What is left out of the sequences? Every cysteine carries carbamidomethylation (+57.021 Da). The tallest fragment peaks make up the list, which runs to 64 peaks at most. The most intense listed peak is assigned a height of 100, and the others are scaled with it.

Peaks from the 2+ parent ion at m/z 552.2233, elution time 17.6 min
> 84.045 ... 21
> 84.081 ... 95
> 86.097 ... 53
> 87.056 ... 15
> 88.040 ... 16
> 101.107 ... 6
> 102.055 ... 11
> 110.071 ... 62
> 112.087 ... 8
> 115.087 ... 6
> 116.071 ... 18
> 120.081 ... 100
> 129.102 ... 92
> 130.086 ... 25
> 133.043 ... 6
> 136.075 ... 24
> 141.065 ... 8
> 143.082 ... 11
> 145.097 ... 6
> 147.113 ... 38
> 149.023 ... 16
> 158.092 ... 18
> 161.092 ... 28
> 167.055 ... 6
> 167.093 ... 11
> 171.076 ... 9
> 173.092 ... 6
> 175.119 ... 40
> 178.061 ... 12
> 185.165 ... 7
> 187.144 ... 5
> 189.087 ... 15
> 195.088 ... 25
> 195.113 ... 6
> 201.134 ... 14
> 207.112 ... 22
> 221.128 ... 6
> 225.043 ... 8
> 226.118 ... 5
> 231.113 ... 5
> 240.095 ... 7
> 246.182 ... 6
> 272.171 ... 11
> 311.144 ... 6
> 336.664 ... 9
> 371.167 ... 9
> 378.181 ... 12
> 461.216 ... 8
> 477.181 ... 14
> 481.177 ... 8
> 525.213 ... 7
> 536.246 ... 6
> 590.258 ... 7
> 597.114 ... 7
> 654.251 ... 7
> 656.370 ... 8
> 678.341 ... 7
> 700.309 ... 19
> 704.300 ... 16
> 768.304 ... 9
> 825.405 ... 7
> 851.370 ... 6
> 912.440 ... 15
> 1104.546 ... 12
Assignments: 84.045: E-H2O immonium; 84.081: K-NH3 immonium; 87.056: N immonium; 101.107: K immonium; 102.055: E immonium; 120.081: F immonium; 129.102: y1-H2O; 130.086: y1-NH3; 133.043: C(cam) immonium; 147.113: y1; 161.092: a2; 171.076: b2-H2O; 189.087: b2; 378.181: y3; 461.216: y4-CH4SO; 525.213: y4; 590.258: y5-CH4SO; 654.251: y5; 704.300: y6-CH4SO; 768.304: y6; 851.370: y7-CH4SO
Matches:
  TSFNEM[Oxidation]CAK (90%)
Formula: C44H70N12O17S2 | Calculated mass: 1102.4423 Da | Error: -9.3 ppm | Intensity explained: 48% | Protein: 60S ribosomal protein L10, putative (G4M0K4) | Location: 179-187 | Order not fixed by the main ion series: T1-S2, C7-A8

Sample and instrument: The sample was obtained from Schistosoma mansoni. Sample conditions: material: male posterior third (back end); time: adult, 45 days after mouse infection; sex: male. Proteolytic enzyme: trypsin.